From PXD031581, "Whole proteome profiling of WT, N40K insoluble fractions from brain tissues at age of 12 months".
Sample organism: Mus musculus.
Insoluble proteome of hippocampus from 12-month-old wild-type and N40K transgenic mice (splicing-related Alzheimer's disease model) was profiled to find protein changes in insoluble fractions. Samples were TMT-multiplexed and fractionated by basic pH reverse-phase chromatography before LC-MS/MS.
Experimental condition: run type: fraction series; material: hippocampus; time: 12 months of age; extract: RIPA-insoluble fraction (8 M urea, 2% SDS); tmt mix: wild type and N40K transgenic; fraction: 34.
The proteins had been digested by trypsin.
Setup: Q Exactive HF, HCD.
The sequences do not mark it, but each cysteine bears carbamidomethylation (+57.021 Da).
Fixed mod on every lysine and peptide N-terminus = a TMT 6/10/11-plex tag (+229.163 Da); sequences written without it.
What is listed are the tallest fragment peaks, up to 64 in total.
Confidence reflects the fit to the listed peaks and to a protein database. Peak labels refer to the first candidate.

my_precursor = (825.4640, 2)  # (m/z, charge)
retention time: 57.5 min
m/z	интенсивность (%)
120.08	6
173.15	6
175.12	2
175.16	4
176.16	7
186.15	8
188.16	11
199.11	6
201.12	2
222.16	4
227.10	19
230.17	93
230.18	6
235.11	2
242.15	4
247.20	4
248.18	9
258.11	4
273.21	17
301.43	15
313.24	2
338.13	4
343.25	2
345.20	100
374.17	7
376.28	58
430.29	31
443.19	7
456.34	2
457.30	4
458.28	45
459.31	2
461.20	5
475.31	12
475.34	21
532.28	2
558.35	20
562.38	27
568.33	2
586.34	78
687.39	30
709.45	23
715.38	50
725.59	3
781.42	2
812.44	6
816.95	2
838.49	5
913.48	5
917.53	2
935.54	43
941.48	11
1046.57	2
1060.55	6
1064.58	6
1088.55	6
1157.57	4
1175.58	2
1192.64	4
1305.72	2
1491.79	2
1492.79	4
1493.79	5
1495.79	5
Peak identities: [(345.20, "b1"), (230.17, "whole tag"), (586.34, "b3"), (376.28, "y1"), (715.38, "b4"), (458.28, "b2"), (935.54, "y6"), (430.29, "a2"), (687.39, "a4"), (562.38, "y3"), (709.45, "y4"), (475.34, "y2"), (558.35, "a3"), (227.10, "int(EP)"), (941.48, "b6"), (374.17, "int(PEF)"), (1064.58, "y7"), (812.44, "b5"), (199.11, "int(EP-CO)"), (1060.55, "a7"), (120.08, "imm F"), (1088.55, "b7"), (838.49, "y5"), (461.20, "int(PEFS)"), (913.48, "a6"), (242.15, "int(LQ)"), (1192.64, "y8"), (1157.57, "b8-H2O"), (258.11, "int(QE)"), (1305.72, "y9"), (1175.58, "b8"), (568.33, "b3-H2O"), (1046.57, "y7-H2O"), (917.53, "y6-H2O"), (235.11, "int(FS)"), (816.95, "parent-NH3²⁺")]
Possible peptides:
* DLQEPEFSVK (confidence 99%)
Calculated mass: 1648.9078 Da | Cleavages seen: 9 of 9 | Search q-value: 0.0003 | Protein match: Histamine N-methyltransferase (Hnmt, Q91VF2) | Species: Mus musculus | Neutral mass: 1648.913 Da